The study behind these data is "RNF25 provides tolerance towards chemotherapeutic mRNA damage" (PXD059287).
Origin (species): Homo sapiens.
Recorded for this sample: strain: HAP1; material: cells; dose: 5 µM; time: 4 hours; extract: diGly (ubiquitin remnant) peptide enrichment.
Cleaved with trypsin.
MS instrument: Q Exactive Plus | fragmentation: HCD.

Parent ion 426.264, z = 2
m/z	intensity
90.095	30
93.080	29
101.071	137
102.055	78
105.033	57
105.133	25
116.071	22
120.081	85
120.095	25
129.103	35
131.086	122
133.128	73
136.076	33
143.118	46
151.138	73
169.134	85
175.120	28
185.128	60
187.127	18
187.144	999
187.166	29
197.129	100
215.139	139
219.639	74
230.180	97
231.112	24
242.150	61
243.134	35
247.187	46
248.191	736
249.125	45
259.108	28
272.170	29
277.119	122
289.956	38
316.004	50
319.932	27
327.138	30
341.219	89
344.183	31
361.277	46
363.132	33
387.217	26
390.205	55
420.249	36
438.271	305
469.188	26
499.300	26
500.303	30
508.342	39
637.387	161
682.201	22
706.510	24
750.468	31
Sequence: TLEFIPK[+4.0251]
Assignment confidence: 99%
Runners-up: -
Mods: a SILAC label on K7 | Elemental formula: C41H62[2H]4N8O11 | Calculated monoisotopic mass: 850.5102 Da | Cleavages seen: 6 of 6 | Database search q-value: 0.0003 | From protein: Histone-lysine N-methyltransferase SETMAR (SETMAR, Q53H47) | Protein positions: 155-161 | Taxon: Homo sapiens
Interpreted peaks: imm E 102.055; imm F 120.081; y1-H2O 133.128; y1 151.138; a2 187.144; b2-H2O 197.129; b2 215.139; y2-H2O 230.180; int LE 243.134; y2 248.191; int EF-CO 249.125; int EF-H2O 259.108; int EF 277.119; b3 344.183; y3 361.277; int LEF 390.205; y4 508.342; y5 637.387; y6 750.468